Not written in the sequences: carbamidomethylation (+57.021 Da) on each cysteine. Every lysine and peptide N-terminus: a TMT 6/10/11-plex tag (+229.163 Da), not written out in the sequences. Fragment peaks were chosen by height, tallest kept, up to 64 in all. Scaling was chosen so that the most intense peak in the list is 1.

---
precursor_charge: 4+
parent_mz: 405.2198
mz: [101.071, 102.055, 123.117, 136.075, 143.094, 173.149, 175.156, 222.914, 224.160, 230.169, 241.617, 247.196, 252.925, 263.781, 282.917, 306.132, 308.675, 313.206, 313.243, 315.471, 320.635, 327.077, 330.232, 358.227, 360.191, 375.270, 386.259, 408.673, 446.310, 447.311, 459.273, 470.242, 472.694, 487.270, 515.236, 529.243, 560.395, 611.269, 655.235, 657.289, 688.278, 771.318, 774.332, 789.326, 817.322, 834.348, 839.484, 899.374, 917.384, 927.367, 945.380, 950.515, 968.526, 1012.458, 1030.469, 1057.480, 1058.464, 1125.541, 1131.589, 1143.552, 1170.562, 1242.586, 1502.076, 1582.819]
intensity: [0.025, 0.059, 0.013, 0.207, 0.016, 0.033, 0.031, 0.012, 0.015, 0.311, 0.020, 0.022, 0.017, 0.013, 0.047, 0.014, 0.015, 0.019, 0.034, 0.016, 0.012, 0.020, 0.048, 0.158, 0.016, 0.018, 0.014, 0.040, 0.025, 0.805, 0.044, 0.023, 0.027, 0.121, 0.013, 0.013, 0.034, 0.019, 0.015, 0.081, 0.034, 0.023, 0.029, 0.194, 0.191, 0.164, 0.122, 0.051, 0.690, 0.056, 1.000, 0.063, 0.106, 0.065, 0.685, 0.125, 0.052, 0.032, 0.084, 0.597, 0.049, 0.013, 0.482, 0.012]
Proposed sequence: QEYEQLIAK, carrying a calcium ion in place of two protons (+37.947 Da) at an undetermined site - 90%
Labelled peaks:
  447.311 y(2)
  224.160 y(2)^2+
  560.395 y(3)
  968.526 y(6)
  1131.589 y(7)
  358.227 b(1)
  487.270 b(2)
  817.322 b(4)
  945.380 b(5)
  1058.464 b(6)
  1242.586 b(8)
  950.515 y(6)-18
  470.242 b(2)-17
  927.367 b(5)-18
  330.232 a(1)
  459.273 a(2)
  789.326 a(4)
  917.384 a(5)
  1030.469 a(6)
  101.071 Imm-Q
  102.055 Imm-E
  136.075 Imm-Y
  230.169 intact tag

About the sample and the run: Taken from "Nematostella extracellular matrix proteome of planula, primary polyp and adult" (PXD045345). Sample source (organism): Nematostella vectensis. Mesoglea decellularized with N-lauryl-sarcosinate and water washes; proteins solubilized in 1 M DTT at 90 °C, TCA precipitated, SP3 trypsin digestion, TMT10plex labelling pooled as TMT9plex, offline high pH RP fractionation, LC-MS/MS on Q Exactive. Sample details: material: decellularized mesoglea (extracellular matrix). The proteins were cleaved with trypsin. For these measurements the instrument was Q Exactive.